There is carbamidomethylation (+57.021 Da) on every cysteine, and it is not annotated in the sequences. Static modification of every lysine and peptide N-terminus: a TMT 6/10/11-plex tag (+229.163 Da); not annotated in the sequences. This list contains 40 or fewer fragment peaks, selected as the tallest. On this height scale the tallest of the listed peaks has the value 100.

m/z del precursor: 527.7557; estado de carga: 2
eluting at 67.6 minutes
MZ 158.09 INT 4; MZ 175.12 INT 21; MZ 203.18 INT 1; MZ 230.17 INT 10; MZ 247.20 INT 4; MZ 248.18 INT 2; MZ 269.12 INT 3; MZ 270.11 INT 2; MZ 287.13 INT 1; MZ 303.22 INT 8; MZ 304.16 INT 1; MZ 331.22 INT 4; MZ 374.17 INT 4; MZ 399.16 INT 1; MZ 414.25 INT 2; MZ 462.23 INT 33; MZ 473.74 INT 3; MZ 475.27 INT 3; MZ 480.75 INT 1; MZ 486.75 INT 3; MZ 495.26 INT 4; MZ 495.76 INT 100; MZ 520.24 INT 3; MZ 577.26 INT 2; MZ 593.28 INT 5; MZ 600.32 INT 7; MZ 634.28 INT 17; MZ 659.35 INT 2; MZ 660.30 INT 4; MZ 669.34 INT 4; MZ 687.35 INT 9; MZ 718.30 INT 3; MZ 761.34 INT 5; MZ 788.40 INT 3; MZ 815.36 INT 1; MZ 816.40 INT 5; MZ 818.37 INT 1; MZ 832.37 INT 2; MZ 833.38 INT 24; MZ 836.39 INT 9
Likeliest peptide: TM(ox)DASER [0.99]
Cleavages seen: 5 of 6; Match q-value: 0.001; From protein: Aldehyde dehydrogenase 1A1 (ALDH1A1, P00352); Residues whose order the peaks leave open: A4-S5
Explained peaks:
175.12 y1+
304.16 y2+
462.23 y4+
577.26 y5+
331.22 b1+
593.28 b3+
158.09 y1-NH3+
287.13 y2-NH3+
374.17 y3-NH3+
660.30 y6-CH4SO+
414.25 b2-CH4SO+
600.32 b4-CH4SO+
687.35 b5-CH4SO+
303.22 a1+
495.76 p-CH4SO++
230.17 tag ion

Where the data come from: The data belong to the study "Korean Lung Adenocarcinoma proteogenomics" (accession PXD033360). organism=Homo sapiens. Recorded for this sample: material: lung tissue; clinical group: never-smoker lung adenocarcinoma without EGFR or ALK alteration; extract: tryptic peptides, high-pH reversed-phase fraction, global proteome; fraction: 15. Digestion: trypsin. The mass spectrometer used was Q Exactive, with HCD as the fragmentation method.